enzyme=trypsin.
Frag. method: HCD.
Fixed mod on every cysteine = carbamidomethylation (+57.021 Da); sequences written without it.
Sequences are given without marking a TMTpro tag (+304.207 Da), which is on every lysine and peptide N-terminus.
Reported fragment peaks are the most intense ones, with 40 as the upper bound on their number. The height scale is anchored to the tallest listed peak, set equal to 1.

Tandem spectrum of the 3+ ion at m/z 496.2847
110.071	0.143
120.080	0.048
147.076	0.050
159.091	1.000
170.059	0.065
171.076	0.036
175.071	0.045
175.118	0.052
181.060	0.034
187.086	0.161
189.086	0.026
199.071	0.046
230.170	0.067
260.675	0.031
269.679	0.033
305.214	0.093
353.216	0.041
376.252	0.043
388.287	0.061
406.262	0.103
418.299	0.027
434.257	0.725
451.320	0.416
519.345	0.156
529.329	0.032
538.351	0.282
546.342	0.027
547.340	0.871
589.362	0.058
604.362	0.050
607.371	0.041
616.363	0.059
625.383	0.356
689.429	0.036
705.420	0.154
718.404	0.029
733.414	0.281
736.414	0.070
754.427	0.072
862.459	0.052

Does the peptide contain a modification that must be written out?
No, none.

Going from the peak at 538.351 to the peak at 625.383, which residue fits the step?
Subtraction gives 87.032, which matches the residue mass of serine (S) (87.032).

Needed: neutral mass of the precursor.
1485.832 Da, i.e. (m/z − 1.00728) × 3.

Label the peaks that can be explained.
m/z 451.320: y1
m/z 538.351: y2
m/z 269.679: y2²⁺
m/z 625.383: y3
m/z 754.427: y4
m/z 434.257: b1
m/z 547.340: b2
m/z 733.414: b3
m/z 862.459: b4
m/z 260.675: y2-H2O²⁺
m/z 607.371: y3-H2O
m/z 736.414: y4-H2O
m/z 529.329: b2-H2O
m/z 406.262: a1
m/z 519.345: a2
m/z 705.420: a3
m/z 147.076: internal-SS-CO
m/z 175.071: internal-SS
m/z 159.091: W immonium
m/z 305.214: cleaved tag

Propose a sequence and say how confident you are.
ELWESSK
Confidence in the match: almost certain, 98%